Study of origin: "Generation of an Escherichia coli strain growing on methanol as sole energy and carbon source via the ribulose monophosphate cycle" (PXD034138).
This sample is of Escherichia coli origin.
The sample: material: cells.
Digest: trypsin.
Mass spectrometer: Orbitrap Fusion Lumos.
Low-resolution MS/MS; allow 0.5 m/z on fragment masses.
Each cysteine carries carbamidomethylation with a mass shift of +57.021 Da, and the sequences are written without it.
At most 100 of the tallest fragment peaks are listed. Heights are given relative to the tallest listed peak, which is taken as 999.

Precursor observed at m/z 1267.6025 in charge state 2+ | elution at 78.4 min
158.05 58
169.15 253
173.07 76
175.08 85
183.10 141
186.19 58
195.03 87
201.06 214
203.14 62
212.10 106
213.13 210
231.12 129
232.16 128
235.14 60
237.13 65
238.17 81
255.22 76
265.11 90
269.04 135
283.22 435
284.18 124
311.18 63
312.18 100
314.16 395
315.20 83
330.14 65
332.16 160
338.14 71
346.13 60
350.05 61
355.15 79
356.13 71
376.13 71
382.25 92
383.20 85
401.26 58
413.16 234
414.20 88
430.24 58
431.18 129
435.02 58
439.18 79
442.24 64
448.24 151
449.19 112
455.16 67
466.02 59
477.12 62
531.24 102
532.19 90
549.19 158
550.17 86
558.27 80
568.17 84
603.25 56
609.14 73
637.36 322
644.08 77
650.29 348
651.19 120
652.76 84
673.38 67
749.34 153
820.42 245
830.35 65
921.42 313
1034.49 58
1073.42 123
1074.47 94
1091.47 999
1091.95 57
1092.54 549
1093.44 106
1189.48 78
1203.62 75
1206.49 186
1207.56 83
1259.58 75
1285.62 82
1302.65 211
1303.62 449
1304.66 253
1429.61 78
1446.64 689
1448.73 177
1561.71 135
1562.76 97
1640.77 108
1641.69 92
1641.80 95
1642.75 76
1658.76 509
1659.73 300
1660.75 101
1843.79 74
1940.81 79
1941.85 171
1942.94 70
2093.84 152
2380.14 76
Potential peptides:
#1 VTETYPANPNGSPN(deam)GITAVTTESGR - medium
#2 VTETYPANPN(deam)GSPNGITAVTTESGR - very low
The doubt is over which residue is modified.
Species: Escherichia coli; Observed mass: 2533.190 Da
Marked peaks (top candidate):
175.08 y(1) +R
448.24 y(4) +ESG
549.19 y(5) +T
650.29 y(6) +T
749.34 y(7) +V
820.42 y(8) +A
921.42 y(9) +T
1034.49 y(10) +I
1091.47 y(11) +G
1206.49 y(12) +N(deam)
1303.62 y(13) +P
652.76 y(13)++
1561.71 y(16) +NGS
1658.76 y(17) +P
830.35 y(17)++
1843.79 y(19) +AN
1940.81 y(20) +P
201.06 b(2) +VT
330.14 b(3) +E
431.18 b(4) +T
158.05 y(1)-NH3
430.24 y(4)-H2O
531.24 y(5)-H2O
1189.48 y(12)-NH3
1285.62 y(13)-H2O
1429.61 y(15)-H2O
1640.77 y(17)-H2O
183.10 b(2)-H2O
312.18 b(3)-H2O
413.16 b(4)-H2O
673.38 b(6)-H2O
173.07 a(2)
1203.62 a(12)
414.20 b(4)-H2O M+1
651.19 y(6) M+1
1207.56 y(12) M+1
1304.66 y(13) M+1
1562.76 y(16) M+1
1659.73 y(17) M+1